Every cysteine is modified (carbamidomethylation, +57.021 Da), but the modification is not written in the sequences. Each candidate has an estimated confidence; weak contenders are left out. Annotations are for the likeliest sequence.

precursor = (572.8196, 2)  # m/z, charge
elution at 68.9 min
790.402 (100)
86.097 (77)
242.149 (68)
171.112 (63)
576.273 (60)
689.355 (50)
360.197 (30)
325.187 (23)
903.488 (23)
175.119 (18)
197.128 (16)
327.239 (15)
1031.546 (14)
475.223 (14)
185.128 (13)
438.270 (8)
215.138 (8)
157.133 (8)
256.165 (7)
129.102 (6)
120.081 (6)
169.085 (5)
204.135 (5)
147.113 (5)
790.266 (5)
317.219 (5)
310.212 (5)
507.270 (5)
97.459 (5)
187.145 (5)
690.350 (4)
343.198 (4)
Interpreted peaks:
y1+ +R	175.119
y3+ +AN	360.197
y4+ +D	475.223
y5+ +T	576.273
y6+ +I	689.355
y7+ +T	790.402
y8+ +L	903.488
y10+ +GA	1031.546
b2+ +LG	171.112
b3+ +A	242.149
y10-H2O++	507.270
b5-H2O+	438.270
AL-CO internal	157.133
AL internal	185.128
LT-CO internal	187.145
LT-H2O internal	197.128
LT internal	215.138
GALT internal	343.198
imm(L/I)	86.097
Matches:
1. LGALTITDANR - 99%
Error: -0.1 ppm
Explained intensity: 86%
From protein: Uncharacterized protein (CHLRE_04g218100v5, A8ISN1)
Neutral mass: 1143.625 Da

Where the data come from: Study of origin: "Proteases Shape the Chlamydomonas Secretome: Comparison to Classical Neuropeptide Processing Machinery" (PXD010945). This one is from Chlamydomonas reinhardtii. Conditions of this sample: material: soluble secretome of mating gametes; extract: SDS-PAGE gel slice, tryptic digest. Protein digestion was performed with trypsin. Spectra were acquired on Orbitrap Fusion.